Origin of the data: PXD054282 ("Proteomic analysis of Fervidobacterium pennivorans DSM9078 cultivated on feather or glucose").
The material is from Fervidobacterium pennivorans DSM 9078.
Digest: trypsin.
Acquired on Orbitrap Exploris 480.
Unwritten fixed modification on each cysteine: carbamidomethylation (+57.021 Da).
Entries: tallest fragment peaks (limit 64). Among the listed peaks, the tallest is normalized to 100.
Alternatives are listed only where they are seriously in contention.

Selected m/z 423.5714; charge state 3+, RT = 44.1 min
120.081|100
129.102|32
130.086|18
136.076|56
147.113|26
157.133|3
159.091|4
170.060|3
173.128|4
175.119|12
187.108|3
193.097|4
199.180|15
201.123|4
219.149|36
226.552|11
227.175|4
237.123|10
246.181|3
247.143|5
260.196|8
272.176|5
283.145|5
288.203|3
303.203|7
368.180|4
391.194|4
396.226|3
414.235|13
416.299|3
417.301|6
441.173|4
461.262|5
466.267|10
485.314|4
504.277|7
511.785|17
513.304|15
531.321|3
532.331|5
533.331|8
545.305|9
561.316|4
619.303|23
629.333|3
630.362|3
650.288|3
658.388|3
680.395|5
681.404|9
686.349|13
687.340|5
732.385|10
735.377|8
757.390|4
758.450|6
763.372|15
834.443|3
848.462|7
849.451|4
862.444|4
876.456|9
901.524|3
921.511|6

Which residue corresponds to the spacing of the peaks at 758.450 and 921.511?
With a residue mass of 163.063, tyrosine (Y) matches the gap of 163.061.

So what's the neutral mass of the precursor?
Mass (neutral) 1267.692 Da, computed as (m/z − 1.00728) × 3.

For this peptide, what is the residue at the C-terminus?
Lysine (K).

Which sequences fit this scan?
FVTYGRDGILK [near certain]

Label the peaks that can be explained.
mz,ion
120.08,imm(F)
129.10,y1-H2O+
130.09,y1-NH3+
136.08,imm(Y)
147.11,y1+
173.13,int(VT-CO)
199.18,int(IL-CO)
201.12,int(VT)
219.15,a2+
227.18,int(IL)
247.14,b2+
260.20,y2+
461.26,y8++
511.79,y9++
561.32,y10++
758.45,y7+
921.51,y8+

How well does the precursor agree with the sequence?
We calculate m/z 423.5714, so the error is -0.1 ppm.

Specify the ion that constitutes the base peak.
It is imm(F) at m/z 120.081: the immonium ion of phenylalanine.